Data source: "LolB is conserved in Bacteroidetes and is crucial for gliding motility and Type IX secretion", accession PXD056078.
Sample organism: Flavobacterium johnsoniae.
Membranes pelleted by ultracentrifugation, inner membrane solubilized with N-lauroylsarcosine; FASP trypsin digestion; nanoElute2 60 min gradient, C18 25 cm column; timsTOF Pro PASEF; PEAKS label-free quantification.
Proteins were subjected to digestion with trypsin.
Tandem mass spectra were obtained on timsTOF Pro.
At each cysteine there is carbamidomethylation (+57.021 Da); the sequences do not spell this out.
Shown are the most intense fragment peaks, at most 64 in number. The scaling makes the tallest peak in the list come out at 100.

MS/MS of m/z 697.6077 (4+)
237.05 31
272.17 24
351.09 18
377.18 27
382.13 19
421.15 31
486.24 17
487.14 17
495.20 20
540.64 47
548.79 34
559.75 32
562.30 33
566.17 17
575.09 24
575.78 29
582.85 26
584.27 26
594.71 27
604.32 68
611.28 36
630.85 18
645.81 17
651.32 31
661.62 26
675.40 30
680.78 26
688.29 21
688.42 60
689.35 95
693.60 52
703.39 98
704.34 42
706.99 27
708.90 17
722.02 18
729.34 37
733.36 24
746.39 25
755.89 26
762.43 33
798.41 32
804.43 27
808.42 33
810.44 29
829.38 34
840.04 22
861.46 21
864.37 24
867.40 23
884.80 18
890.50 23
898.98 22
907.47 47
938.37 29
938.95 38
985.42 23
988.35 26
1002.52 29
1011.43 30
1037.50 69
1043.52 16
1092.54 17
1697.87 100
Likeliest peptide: IRGGYGVTGNDSSPDFLYLSTIGNKR
Match probability: 0.90
Chemical formula: C122H191N35O40; Theoretical neutral mass: 2786.3988 Da; Precursor mass error: +1.1 ppm; Share of listed intensity explained: 23%; Cleavages seen: 8 of 25; Protein: TonB-linked outer membrane protein, SusC/RagA family (SAMN05444388_101374, A0A1M5GE35); Species: Flavobacterium johnsoniae; Observed mass: 2786.402 Da
Peak annotations: [(1697.87, "y15"), (703.39, "b7"), (604.32, "b6"), (688.42, "y6"), (762.43, "y13^2+"), (804.43, "b8"), (377.18, "int(GYGV)"), (582.85, "y10^2+"), (861.46, "b9"), (1092.54, "y20^2+")]